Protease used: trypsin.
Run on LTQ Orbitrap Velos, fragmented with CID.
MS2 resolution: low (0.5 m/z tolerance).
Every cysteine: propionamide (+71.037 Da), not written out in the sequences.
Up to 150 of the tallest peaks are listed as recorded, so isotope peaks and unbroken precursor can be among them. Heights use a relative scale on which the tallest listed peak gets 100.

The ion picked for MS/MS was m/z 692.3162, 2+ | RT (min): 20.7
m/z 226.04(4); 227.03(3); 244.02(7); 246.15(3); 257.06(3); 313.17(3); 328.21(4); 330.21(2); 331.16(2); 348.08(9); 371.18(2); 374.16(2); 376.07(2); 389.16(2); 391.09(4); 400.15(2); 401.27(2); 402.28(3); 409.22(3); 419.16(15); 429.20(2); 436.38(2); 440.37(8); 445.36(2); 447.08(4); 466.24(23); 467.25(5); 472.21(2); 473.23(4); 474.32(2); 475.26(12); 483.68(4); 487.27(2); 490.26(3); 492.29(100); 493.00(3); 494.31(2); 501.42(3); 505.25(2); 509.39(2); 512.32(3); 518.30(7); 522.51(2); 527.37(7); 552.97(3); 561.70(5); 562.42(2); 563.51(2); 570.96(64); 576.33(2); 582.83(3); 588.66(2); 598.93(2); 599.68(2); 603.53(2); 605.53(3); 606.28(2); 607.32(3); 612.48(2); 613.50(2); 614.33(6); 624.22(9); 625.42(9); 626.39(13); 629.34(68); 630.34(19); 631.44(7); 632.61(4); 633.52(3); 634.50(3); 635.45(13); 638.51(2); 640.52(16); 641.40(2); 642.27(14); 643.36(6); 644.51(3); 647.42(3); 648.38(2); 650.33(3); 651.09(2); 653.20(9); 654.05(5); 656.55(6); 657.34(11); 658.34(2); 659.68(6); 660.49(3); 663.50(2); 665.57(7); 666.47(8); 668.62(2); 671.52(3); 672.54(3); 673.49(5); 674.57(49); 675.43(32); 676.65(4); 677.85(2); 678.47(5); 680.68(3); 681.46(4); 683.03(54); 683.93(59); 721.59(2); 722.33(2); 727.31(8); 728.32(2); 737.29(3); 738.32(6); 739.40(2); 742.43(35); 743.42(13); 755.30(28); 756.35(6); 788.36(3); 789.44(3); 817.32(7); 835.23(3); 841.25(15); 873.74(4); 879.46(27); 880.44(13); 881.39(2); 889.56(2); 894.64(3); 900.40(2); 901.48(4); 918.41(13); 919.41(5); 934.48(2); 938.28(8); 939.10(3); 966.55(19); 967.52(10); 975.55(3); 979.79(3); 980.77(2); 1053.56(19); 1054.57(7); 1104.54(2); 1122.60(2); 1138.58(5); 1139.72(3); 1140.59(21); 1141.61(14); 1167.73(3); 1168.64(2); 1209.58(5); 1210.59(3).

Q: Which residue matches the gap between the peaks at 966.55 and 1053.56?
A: Gap: 87.01 | Match: serine (S) | Residue mass: 87.03

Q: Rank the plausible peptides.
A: NESSSHIYGYAR (prob. 99%)

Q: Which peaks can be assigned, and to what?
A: 226.04 b(2)-H2O | 246.15 y(2) | 313.17 b(3)-H2O | 331.16 b(3) | 400.15 b(4)-H2O | 409.22 y(3) | 466.24 y(4) | 467.25 y(4) iso1 | 487.27 b(5)-H2O | 505.25 b(5) | 570.96 y(10)²⁺ | 624.22 b(6)-H2O | 626.39 y(11)-H2O²⁺ | 629.34 y(5) | 630.34 y(5) iso1 | 635.45 y(11)²⁺ | 642.27 b(6) | 643.36 b(6) iso1 | 683.03 parent-H2O²⁺ | 738.32 b(7)-NH3 | 739.40 b(7)-NH3 iso1 | 742.43 y(6) | 743.42 y(6) iso1 | 755.30 b(7) | 756.35 b(7) iso1 | 879.46 y(7) | 880.44 y(7) iso1 | 900.40 b(8)-H2O | 901.48 b(8)-NH3 | 918.41 b(8) | 919.41 b(8) iso1 | 966.55 y(8) | 967.52 y(8) iso1 | 1053.56 y(9) | 1054.57 y(9) iso1 | 1138.58 b(10) | 1139.72 b(10) iso1 | 1140.59 y(10) | 1141.61 y(10) iso1 | 1209.58 b(11) | 1210.59 b(11) iso1

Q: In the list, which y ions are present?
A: y2, y3, y4, y5, y6, y7, y8, y9, y10 and y11.